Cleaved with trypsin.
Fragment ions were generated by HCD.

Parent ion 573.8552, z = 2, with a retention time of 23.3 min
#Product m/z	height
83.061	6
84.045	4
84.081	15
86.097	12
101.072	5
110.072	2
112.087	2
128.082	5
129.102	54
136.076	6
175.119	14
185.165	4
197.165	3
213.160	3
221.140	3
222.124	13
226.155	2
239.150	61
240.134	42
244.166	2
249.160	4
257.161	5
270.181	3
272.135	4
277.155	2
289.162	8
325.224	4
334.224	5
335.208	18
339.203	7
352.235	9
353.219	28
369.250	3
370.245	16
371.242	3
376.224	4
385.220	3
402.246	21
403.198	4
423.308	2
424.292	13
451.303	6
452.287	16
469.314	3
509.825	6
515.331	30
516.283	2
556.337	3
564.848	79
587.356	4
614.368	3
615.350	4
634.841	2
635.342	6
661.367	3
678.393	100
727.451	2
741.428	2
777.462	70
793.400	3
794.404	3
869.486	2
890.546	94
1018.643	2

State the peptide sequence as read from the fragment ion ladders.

Charge 2+ and m/z 573.8552 put the neutral mass of the precursor at 1145.696 Da.

y series (read from the C-terminus; start 19.018, water plus a proton):
y1 175.119: +156.101 = R
y2 289.162: +114.043 = N
y3 402.246: +113.084 = L/I
y4 515.331: +113.085 = L/I
y5 678.393: +163.062 = Y
y6 777.462: +99.069 = V
y7 890.546: +113.084 = L/I
y8 1018.643: +128.097 = K
From the last y ion up to MH+: 128.06 = Q

Start at 1.007 (a proton) and follow the b series from the N-terminus:
b2 257.161: +256.154 = a gap, perhaps K + Q
b3 370.245: +113.084 = L/I
b4 469.314: +99.069 = V

The sequence assigned to this spectrum is QKLVYILNR, and its computed mass is 1145.692 Da. Caveat: nothing in these steps tells L from I.

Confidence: near certain
Labelled peaks: 175.119 = y(1) | 289.162 = y(2) | 402.246 = y(3) | 515.331 = y(4) | 678.393 = y(5) | 777.462 = y(6) | 890.546 = y(7) | 1018.643 = y(8) | 509.825 = y(8)²⁺ | 257.161 = b(2) | 370.245 = b(3) | 469.314 = b(4) | 272.135 = y(2)-NH3 | 385.220 = y(3)-NH3 | 661.367 = y(5)-NH3 | 239.150 = b(2)-H2O | 240.134 = b(2)-NH3 | 352.235 = b(3)-H2O | 353.219 = b(3)-NH3 | 451.303 = b(4)-H2O | 452.287 = b(4)-NH3 | 226.155 = b(4)-H2O²⁺ | 614.368 = b(5)-H2O | 615.350 = b(5)-NH3 | 727.451 = b(6)-H2O | 101.072 = a(1) | 564.848 = precursor-H2O²⁺ | 185.165 = internal LV-CO | 213.160 = internal LV | 249.160 = internal YI-CO | 277.155 = internal YI | 376.224 = internal LVY | 84.045 = Imm-Q-NH3 | 84.081 = Imm-K-NH3 | 86.097 = Imm-L/I | 112.087 = Imm-R-NH3 | 136.076 = Imm-Y